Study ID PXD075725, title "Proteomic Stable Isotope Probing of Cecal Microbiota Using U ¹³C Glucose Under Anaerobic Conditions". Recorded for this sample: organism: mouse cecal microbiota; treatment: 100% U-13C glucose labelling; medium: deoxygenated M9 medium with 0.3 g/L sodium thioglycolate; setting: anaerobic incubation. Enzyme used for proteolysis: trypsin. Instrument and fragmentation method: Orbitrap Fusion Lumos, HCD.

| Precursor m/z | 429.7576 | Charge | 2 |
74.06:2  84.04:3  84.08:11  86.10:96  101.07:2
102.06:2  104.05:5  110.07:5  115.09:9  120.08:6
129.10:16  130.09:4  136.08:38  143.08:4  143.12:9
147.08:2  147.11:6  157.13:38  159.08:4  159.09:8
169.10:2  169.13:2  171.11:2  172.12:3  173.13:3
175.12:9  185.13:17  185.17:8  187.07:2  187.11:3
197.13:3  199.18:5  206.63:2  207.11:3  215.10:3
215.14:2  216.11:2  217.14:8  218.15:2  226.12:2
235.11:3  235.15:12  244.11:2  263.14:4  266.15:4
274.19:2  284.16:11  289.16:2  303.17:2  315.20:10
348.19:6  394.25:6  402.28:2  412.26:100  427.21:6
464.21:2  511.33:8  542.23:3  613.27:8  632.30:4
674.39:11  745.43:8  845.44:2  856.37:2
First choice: LAYVPPAK
Posterior probability: 0.99
Modified residues: none
Theoretical neutral mass: 857.5011 Da
Intensity explained: 72%
Order taken from the database: none
Assigned peaks:
412.26	y_4+
86.10	imm L/I
136.08	imm Y
157.13	a_2+
185.13	b_2+
129.10	y_1-H2O+
235.15	internal-YV-CO
84.08	imm K-NH3
674.39	y_6+
315.20	y_3+
745.43	y_7+
511.33	y_5+
394.25	y_4-H2O+
147.11	y_1+
348.19	b_3+
263.14	internal-YV
130.09	y_1-NH3+
266.15	internal-PPA
197.13	internal-VP
207.11	internal-AY-CO
235.11	internal-AY
169.13	internal-VP-CO
169.10	internal-PA
218.15	y_2+
206.63	y_4++
Apparently also in the isolation window: AAVDAGWADHDR/3 at m/z 428.53, with b_2+ 143.08, y_1+ 175.12, y_3+ 427.21, y_4+ 542.23, y_5+ 613.27, y_7+ 856.37